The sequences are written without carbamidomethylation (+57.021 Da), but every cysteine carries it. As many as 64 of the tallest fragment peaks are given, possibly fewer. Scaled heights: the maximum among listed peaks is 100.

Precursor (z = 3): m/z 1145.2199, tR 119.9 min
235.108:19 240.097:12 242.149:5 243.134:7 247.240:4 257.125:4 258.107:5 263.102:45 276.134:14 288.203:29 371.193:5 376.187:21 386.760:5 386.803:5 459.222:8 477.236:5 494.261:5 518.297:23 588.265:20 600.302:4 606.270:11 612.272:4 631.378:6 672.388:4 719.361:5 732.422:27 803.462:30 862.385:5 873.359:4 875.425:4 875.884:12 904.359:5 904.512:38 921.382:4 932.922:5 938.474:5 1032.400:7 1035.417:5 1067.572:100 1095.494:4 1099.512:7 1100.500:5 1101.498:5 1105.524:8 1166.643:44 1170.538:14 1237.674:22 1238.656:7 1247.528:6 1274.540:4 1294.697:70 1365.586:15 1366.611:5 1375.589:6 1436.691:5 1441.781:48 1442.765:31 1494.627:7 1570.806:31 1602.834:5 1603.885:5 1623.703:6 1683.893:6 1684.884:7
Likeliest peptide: DFITEICKDDQEQQLEFGAVYTATITEIR, probability 99%
Modifications: only the fixed ones | Formula: C150H233N37O53S | Theoretical neutral mass: 3432.6395 Da | Cleavages seen: 20 of 28 | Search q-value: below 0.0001
Marked peaks: 235.108 is a2+, 240.097 is QE-H2O internal, 242.149 is QL internal, 243.134 is EI internal, 257.125 is QQ internal, 258.107 is QE internal, 263.102 is b2+, 276.134 is FGA internal, 288.203 is y2+, 371.193 is QLE internal, 376.187 is b3+, 459.222 is b4-H2O+, 477.236 is b4+, 518.297 is y4+, 588.265 is b5-H2O+, 606.270 is b5+, 631.378 is y5+, 719.361 is b6+, 732.422 is y6+, 803.462 is y7+, 875.884 is b14++, 904.512 is y8+, 1067.572 is y9+, 1166.643 is y10+, 1237.674 is y11+, 1294.697 is y12+, 1365.586 is b11+, 1441.781 is y13+, 1494.627 is b12+, 1570.806 is y14+, 1683.893 is y15+, 1684.884 is y15+ isotope

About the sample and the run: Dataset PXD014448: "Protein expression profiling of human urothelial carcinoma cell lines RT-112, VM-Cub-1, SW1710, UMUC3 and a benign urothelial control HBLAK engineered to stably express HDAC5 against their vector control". Sample organism: Homo sapiens. Experimental condition: strain: SW1710; material: cultured cells; genotype: empty vector control; health: urothelial carcinoma; medium: DMEM GlutaMAX with 10% fetal calf serum. Digestion of the proteins employed trypsin. Mass spectrometer: Q Exactive. Fragmentation method: HCD.